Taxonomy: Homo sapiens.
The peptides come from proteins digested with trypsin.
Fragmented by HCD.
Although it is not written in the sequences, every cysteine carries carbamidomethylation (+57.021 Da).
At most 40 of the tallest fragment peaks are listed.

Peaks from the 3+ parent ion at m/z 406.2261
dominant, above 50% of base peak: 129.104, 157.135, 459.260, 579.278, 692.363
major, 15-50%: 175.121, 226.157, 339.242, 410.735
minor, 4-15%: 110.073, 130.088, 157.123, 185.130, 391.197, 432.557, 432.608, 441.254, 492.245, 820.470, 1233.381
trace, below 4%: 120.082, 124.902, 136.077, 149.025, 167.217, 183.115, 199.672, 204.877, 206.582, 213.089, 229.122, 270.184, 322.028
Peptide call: AIDPKLSTTDR (almost certain)
Molecular formula: C51H89N15O19; Bonds covered: 8 of 10; Source protein: Protein phosphatase 3 catalytic subunit alpha (PPP3CA, Q08209); Observed mass: 1215.656 Da
Labelled peaks: 157.14 is a2, 175.12 is y1, 185.13 is b2, 213.09 is int. DP, 226.16 is int. PK, 229.12 is int. ID, 339.24 is int. PKL, 391.20 is y3, 410.74 is y7++, 459.26 is y8++, 492.25 is y4, 579.28 is y5, 692.36 is y6